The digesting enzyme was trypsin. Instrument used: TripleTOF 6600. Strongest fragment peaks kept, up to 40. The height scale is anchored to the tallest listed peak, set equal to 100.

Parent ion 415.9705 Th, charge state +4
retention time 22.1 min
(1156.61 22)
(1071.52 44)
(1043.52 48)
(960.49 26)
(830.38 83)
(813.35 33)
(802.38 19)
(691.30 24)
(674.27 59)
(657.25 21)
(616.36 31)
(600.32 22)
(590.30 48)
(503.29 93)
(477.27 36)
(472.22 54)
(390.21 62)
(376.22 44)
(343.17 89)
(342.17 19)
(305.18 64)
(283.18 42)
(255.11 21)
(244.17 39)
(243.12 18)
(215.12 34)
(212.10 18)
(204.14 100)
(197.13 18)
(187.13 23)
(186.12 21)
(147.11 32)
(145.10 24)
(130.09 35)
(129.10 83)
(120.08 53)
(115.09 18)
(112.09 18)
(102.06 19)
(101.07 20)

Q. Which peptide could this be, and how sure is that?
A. RADESDRIQITATGK [near certain, 99%]

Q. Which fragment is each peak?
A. 147.11 y1; 204.14 y2; 305.18 y3; 376.22 y4; 477.27 y5; 343.17 b3; 674.27 b6; 830.38 b7; 1071.52 b9; 129.10 y1-18; 186.12 y2-18; 657.25 b6-17; 813.35 b7-17; 802.38 a7; 1043.52 a9; 101.07 immonium Q; 102.06 immonium E; 112.09 immonium R-17

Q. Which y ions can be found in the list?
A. y1, y2, y3, y4 and y5.

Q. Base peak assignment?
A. At m/z 204.14: y2, corresponding to the last 2 residues (GK), charge 1+.

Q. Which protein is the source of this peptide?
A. Ribosome hibernation promoting factor (hpf, Q8NSB7), residues 62 to 76.

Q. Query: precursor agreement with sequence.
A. Expected m/z 415.9708; deviation -0.7 ppm.